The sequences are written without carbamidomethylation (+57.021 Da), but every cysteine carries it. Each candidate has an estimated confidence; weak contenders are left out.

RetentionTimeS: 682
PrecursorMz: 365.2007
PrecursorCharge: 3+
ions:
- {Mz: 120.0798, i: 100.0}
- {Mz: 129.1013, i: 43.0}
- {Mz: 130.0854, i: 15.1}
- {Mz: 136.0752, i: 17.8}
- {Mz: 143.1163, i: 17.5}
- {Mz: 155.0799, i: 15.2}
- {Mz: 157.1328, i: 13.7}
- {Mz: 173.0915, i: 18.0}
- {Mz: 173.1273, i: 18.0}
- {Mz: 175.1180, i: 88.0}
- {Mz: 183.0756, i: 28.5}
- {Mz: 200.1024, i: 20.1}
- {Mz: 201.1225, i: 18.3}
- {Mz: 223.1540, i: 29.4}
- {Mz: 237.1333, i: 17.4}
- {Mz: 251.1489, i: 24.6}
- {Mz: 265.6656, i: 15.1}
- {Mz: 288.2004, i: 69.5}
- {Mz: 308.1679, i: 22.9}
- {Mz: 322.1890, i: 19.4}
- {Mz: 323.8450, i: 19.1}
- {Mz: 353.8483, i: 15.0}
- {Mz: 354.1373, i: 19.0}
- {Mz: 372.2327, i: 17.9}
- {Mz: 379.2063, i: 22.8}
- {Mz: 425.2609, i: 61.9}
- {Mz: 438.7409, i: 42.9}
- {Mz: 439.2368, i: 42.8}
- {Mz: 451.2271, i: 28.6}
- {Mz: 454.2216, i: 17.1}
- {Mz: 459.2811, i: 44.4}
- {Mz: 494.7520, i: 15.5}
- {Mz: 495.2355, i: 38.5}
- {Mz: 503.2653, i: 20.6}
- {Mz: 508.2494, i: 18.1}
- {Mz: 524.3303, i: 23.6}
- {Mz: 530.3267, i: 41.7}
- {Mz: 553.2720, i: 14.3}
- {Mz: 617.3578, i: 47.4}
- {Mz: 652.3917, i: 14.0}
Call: AQQNQVHIR 0.99
Elemental formula: C45H76N18O14; Error: +1.3 ppm; Intensity explained: 34%; Bond coverage: 6 of 8; From protein: F-box C protein (fbxc-52, O61206); Location: 129-137; Protein's organism: Caenorhabditis elegans
Explained peaks:
m/z 175.1180: y1
m/z 183.0756: b2-NH3
m/z 200.1024: b2
m/z 288.2004: y2
m/z 425.2609: y3
m/z 439.2368: y7-NH3²⁺
m/z 451.2271: b8-H2O²⁺
m/z 503.2653: y8-NH3²⁺
m/z 524.3303: y4
m/z 652.3917: y5

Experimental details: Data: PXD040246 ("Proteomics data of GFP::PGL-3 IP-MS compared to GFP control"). The sample originates from Caenorhabditis elegans. Experimental condition: material: embryos; treatment: heat stress (26 °C); extract: GFP-Trap immunoprecipitation. Protease for the digest: trypsin. Recorded with HCD fragmentation (instrument: Orbitrap Exploris 480).